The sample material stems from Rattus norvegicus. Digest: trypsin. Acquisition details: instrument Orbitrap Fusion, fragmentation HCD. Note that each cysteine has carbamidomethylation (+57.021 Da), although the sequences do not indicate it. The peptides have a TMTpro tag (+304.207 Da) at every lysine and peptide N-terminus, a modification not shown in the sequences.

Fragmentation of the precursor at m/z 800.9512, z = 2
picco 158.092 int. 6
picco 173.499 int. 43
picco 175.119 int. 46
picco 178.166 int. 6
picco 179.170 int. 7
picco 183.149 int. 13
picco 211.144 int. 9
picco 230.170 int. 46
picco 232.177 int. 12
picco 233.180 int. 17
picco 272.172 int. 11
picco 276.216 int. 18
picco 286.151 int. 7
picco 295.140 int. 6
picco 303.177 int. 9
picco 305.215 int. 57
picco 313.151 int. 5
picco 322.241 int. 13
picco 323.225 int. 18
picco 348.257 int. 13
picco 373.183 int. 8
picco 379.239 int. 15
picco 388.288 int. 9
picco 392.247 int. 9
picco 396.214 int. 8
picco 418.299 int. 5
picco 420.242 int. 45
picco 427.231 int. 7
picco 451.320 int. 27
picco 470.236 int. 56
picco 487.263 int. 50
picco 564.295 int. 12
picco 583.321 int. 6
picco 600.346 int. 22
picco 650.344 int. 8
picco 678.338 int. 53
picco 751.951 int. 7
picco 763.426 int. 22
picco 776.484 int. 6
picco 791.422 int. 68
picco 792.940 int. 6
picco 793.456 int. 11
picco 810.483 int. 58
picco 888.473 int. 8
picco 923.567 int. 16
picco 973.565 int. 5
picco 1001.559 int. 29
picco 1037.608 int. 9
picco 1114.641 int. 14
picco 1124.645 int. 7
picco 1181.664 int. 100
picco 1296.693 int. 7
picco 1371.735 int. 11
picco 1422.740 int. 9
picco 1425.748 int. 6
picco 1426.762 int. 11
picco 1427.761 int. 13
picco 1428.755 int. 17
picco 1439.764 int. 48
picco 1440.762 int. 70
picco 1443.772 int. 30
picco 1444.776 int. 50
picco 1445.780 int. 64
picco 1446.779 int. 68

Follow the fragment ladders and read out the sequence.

With a charge of 2+, the precursor at m/z 800.9512 amounts to 1599.888 Da as a neutral molecule.

The y ladder begins at 19.018 (water plus a proton) and is read from the C-terminus:
y1 175.119: +156.101 = R
y2 303.177: +128.058 = Q
y4 487.263: +184.086 = a gap that could be P + S
y5 600.346: +113.083 = L/I
y7 810.483: +210.137 = a gap that could be L/I + P
y8 923.567: +113.084 = L/I
y9 1037.608: +114.041 = N
y10 1124.645: +87.037 = S
y11 1181.664: +57.019 = G
From: last y ion; to: whole peptide (MH+); difference: 419.23 = D with the terminal +304.21

b ladder from the N-terminus, baseline proton = 1.007:
b1 420.242: +419.235 = D with the terminal +304.21
b3 564.295: +144.053 = a gap that could be G + S
b4 678.338: +114.043 = N
b5 791.422: +113.084 = L/I
b6 888.473: +97.051 = P
b7 1001.559: +113.086 = L/I
b8 1114.641: +113.082 = L/I

Partial sequence: DGSNLPLL(184.086 Da)QR. Mass does not tell L from I, so L stands for either.

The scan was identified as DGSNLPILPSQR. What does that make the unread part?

184.086 = PS (calculated 184.085)
Total: 1599.891 Da calculated, 1599.888 Da from the precursor.

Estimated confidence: confident
Peak identities: y1-NH3 158.092; y1 175.119; int LP-CO 183.149; int LP 211.144; y2-NH3 286.151; int PSQ-H2O 295.140; y2 303.177; whole tag 305.215; int PSQ 313.151; y3-NH3 373.183; a1 392.247; b1 420.242; y4-NH3 470.236; y4 487.263; b3 564.295; y5-NH3 583.321; y5 600.346; a4 650.344; b4 678.338; a5 763.426; b5 791.422; y7-NH3 793.456; y7 810.483; b6 888.473; y8 923.567; a7 973.565; b7 1001.559; y9 1037.608; b8 1114.641; y10 1124.645; y11 1181.664